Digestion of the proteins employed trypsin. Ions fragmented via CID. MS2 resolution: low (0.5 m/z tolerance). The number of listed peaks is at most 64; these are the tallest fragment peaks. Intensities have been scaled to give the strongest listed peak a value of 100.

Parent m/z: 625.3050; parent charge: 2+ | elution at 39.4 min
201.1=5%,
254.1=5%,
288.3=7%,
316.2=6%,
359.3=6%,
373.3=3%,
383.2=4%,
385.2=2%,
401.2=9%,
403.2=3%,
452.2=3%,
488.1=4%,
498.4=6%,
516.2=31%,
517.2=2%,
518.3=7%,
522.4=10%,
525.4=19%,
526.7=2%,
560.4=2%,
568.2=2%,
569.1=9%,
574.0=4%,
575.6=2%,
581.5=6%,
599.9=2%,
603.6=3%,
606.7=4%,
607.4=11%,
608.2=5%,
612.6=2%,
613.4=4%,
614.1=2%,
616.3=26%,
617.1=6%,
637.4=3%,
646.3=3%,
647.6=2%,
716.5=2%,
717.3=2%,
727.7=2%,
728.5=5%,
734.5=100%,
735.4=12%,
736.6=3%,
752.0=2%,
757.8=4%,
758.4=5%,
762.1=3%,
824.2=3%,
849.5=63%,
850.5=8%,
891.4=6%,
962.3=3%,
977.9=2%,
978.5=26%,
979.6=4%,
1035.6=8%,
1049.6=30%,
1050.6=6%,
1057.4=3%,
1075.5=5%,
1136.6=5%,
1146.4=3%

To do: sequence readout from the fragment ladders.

Precursor neutral mass is 1248.595 Da (m/z 625.3050, charge state 2+).

y series | from C-terminus | start H2O + H+ (19.018):
y2 288.3: +269.3 = possibly L/I + R
y3 359.3: +71.0 = A
y4 522.4: +163.1 = Y
y5 637.4: +115.0 = D
y6 734.5: +97.1 = P
y7 849.5: +115.0 = D
y8 978.5: +129.0 = E
y9 1049.6: +71.1 = A
y10 1136.6: +87.0 = S
Gap from the last y ion to MH+: 113.0 = L/I

b ions, from the N-terminus, starting at a proton (1.007):
b2 201.1: +200.1 = possibly A + E, or C + P, or L/I + S, or T + V
b4 401.2: +200.1 = possibly A + E, or C + P, or L/I + S, or T + V
b5 516.2: +115.0 = D
b6 613.4: +97.2 = P
b7 728.5: +115.1 = D
b8 891.4: +162.9 = Y
b10 1075.5: +184.1 = possibly A + L/I, or P + S
Whole peptide (MH+, less water) minus the last b ion: 156.1 = R

Joining the ladders at b 1075.5 and y 288.3: 113.2 = L/I

The spectrum matches LSAEDPDYAIR, whose calculated mass is 1248.599 Da. Caveat: nothing in these steps tells L from I.

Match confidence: 0.99
Assigned peaks:
b2 201.1
y2 288.3
y3 359.3
a4 373.3
b4-H2O 383.2
b4 401.2
b5 516.2
b5 M+1 517.2
y4 522.4
y9 2+ 525.4
y10 2+ 569.1
b6 613.4
p-H2O 2+ 616.3
y5 637.4
y6-H2O 716.5
b7 728.5
y6 734.5
y6 M+1 735.4
y7 849.5
y7 M+1 850.5
b8 891.4
y8 978.5
y8 M+1 979.6
y9 1049.6
y9 M+1 1050.6
b10 1075.5
y10 1136.6